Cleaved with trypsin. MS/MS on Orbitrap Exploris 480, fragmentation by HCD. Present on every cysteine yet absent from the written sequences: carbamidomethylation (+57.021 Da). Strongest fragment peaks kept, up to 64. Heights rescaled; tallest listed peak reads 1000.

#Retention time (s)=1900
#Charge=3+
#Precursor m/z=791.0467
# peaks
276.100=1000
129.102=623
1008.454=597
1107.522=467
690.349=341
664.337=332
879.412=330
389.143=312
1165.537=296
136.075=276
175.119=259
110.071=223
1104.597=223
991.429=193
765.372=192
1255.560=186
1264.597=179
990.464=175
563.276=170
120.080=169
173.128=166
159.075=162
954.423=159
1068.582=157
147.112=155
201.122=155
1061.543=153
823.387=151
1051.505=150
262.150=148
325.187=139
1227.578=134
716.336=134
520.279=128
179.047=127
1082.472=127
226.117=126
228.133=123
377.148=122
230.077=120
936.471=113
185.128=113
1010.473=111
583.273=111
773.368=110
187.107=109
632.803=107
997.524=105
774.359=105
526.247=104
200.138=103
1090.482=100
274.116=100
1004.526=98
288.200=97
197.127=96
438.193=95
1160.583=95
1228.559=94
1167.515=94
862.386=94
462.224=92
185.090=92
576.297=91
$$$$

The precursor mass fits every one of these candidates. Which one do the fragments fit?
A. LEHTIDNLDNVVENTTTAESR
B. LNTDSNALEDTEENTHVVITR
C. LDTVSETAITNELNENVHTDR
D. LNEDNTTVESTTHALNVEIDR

A. Matched b and y ions stand at 17 for A, 3 for B, 1 for C and 2 for D.

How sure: 99%
Fragment matches: H immonium at 110.071, y1 at 175.119, y2 at 262.150, y4 at 462.224, b9^2+ at 526.247, y5 at 563.276, b10^2+ at 583.273, b11^2+ at 632.803, y6 at 664.337, y7 at 765.372, b7 at 823.387, y8-NH3 at 862.386, y8 at 879.412, b8 at 936.471, y9-H2O at 990.464, y9-NH3 at 991.429, y9 at 1008.454, b9 at 1051.505, y10-NH3 at 1090.482, y10 at 1107.522, b10 at 1165.537, b11 at 1264.597